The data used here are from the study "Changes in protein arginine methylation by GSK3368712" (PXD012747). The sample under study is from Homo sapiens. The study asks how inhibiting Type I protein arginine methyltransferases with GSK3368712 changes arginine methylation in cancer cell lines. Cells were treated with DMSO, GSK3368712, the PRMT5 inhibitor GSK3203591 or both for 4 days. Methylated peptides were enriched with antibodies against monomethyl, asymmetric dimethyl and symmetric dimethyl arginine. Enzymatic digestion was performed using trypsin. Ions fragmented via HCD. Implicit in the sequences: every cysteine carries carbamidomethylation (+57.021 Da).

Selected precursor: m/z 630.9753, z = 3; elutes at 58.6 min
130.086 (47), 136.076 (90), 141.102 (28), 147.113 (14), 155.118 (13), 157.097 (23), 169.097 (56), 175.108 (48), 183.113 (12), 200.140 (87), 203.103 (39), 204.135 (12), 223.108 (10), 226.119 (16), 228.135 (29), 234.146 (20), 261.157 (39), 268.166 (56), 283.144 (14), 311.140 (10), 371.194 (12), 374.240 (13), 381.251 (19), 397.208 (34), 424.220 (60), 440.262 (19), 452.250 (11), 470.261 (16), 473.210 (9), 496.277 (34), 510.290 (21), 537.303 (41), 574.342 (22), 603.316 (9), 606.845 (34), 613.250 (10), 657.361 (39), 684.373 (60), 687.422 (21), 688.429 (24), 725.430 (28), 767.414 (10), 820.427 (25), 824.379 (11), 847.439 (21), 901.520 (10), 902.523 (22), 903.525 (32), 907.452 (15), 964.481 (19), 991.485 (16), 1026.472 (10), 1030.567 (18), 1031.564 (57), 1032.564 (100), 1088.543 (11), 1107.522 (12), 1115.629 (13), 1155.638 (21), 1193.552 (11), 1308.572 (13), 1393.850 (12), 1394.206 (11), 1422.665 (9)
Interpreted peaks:
| m/z | ion |
|---|---|
| 147.113 | y1 |
| 261.157 | y2 |
| 424.220 | y3 |
| 537.303 | y4 |
| 684.373 | y5 |
| 847.439 | y6 |
| 991.485 | y8 |
| 1193.552 | y10 |
| 1308.572 | y11 |
| 203.103 | b2 |
| 371.194 | b4 |
| 470.261 | b5 |
| 130.086 | y1-NH3 |
| 452.250 | b5-H2O |
| 1026.472 | b11-H2O |
| 175.108 | a2 |
| 268.166 | internal PAV |
| 381.251 | internal PAVL |
| 496.277 | internal PAVLD |
| 136.076 | immonium Y |
Peptide matches:
1. TTPAVLDSDGSYFLYNK, firm, 99%
Modified residues: none | Monoisotopic mass: 1889.9047 Da | Precursor mass error: -0.3 ppm | Share of listed intensity explained: 39% | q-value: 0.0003 | Neutral mass: 1889.904 Da